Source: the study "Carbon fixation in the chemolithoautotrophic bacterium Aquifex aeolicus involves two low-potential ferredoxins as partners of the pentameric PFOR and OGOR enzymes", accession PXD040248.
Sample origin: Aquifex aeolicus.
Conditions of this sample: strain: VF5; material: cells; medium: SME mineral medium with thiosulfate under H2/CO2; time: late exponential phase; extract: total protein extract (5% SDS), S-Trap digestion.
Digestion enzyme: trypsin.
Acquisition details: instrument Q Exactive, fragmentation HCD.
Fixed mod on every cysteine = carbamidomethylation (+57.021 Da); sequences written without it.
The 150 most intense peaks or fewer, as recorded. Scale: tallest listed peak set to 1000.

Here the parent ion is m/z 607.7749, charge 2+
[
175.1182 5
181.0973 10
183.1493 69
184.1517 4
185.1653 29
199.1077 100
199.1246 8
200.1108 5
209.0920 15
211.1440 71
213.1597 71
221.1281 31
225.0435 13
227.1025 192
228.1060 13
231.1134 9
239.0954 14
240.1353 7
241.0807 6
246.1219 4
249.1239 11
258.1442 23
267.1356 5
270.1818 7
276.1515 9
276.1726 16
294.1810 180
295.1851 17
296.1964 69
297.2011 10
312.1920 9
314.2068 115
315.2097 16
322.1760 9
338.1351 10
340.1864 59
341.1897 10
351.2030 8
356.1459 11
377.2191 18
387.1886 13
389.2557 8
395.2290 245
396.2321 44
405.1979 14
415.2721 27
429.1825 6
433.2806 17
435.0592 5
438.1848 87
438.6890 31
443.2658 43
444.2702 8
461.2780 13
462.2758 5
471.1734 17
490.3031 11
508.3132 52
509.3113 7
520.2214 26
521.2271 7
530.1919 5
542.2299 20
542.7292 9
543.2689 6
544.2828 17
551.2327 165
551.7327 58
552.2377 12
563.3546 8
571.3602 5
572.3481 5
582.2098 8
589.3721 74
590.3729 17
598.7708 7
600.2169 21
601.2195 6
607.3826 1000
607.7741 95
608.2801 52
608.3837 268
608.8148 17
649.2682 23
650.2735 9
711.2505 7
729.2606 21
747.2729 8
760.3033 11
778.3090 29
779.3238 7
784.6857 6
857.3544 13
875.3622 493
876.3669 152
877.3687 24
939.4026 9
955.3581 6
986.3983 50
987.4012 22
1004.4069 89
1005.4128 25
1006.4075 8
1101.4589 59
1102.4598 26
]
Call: LPEPEEDEEK - 99%
Modified residues: none
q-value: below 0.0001
Protein's organism: Aquifex aeolicus
Interpreted peaks:
mz,ion
405.1979,y3
520.2214,y4
649.2682,y5
778.3090,y6
875.3622,y7
438.1848,y7 2+
1004.4069,y8
1101.4589,y9
551.2327,y9 2+
211.1440,b2
340.1864,b3
939.4026,b8
258.1442,y2-H2O
387.1886,y3-H2O
760.3033,y6-H2O
857.3544,y7-H2O
429.1825,y7-H2O 2+
986.3983,y8-H2O
542.2299,y9-H2O 2+
322.1760,b3-H2O
183.1493,a2
312.1920,a3
598.7708,p-H2O 2+
607.7741,p 2+
199.1077,int PE-CO
209.0920,int PE-H2O
227.1025,int PE
338.1351,int EPE-H2O
356.1459,int EPE
471.1734,int PEED
600.2169,int PEEDE
729.2606,int PEEDEE
184.1517,a2 isotope
200.1108,int PE-CO isotope
228.1060,int PE isotope
341.1897,b3 isotope
438.6890,y7 2+ isotope
521.2271,y4 isotope
542.7292,y9-H2O 2+ isotope
551.7327,y9 2+ isotope
552.2377,y9 2+ 2nd isotope
601.2195,int PEEDE isotope
608.2801,p 2+ isotope
650.2735,y5 isotope
876.3669,y7 isotope
877.3687,y7 2nd isotope
987.4012,y8-H2O isotope
1005.4128,y8 isotope
1006.4075,y8 2nd isotope
1102.4598,y9 isotope